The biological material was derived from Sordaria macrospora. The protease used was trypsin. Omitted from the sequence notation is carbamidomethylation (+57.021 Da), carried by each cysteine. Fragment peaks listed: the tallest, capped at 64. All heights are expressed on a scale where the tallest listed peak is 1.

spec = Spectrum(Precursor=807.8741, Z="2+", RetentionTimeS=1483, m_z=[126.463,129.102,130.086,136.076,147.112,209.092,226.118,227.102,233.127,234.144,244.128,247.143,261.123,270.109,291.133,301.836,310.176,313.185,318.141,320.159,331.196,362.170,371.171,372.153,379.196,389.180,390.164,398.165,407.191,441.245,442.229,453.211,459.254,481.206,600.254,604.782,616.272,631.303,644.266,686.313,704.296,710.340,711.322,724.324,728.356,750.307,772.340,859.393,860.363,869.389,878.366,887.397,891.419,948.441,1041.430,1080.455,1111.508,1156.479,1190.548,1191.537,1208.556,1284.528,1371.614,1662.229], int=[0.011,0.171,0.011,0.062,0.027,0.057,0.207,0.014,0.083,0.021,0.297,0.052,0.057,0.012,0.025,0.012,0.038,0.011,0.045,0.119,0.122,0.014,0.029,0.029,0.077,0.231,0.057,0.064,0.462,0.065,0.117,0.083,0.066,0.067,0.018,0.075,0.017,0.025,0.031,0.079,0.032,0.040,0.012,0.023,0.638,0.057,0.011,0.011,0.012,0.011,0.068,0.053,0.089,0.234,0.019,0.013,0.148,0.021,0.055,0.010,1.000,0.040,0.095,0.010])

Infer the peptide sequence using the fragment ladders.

Charge 2+ and m/z 807.8741 put the neutral mass of the precursor at 1613.734 Da.

From the C-terminus, the y series, with water plus one proton (19.018) as its origin:
y1 147.112: +128.094 = K
y2 234.144: +87.032 = S
y3 331.196: +97.052 = P
y4 459.254: +128.058 = Q
y6 631.303: +172.049 = possibly D + G (order not shown)
y7 728.356: +97.053 = P
y8 891.419: +163.063 = Y
y9 948.441: +57.022 = G
y10 1111.508: +163.067 = Y
y11 1208.556: +97.048 = P
y12 1371.614: +163.058 = Y
Step from the last y ion to MH+: 243.13 = possibly D + K, or R + S (order not shown)

b series (read from the N-terminus; start 1.007, a proton):
b2 244.128: +243.121 = possibly D + K, or G + W, or R + S (order not shown)
b3 407.191: +163.063 = Y
b? 724.324: +317.133 = possibly M + W (order not shown)
b? 887.397: +163.073 = Y
b? 1156.479: +269.082 = residues not identified by this step

Partial sequence: <243.121>YPYGYP<172.049>QPSK.

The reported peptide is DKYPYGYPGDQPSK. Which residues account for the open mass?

DK accounts for the 243.121 gap (calc. 243.122).
GD accounts for the 172.049 gap (calc. 172.048).
The peptide's calculated mass is 1613.736 Da.

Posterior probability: 99%
What each peak is:
129.102 y1-18
130.086 y1-17
136.076 immonium Y
147.112 y1
226.118 b2-18
227.102 b2-17
233.127 internal-YP-28
234.144 y2
244.128 b2
261.123 internal-YP
270.109 internal-PGD
313.185 y3-18
318.141 internal-PYG
331.196 y3
379.196 a3
389.180 b3-18
390.164 b3-17
398.165 internal-PGDQ
407.191 b3
441.245 y4-18
442.229 y4-17
459.254 y4
481.206 internal-YPYG
604.782 y11(2+)
631.303 y6
686.313 y12(2+)
710.340 y7-18
711.322 y7-17
724.324 b6
728.356 y7
859.393 a7
869.389 b7-18
887.397 b7
891.419 y8
948.441 y9
1111.508 y10
1156.479 b10
1190.548 y11-18
1191.537 y11-17
1208.556 y11
1371.614 y12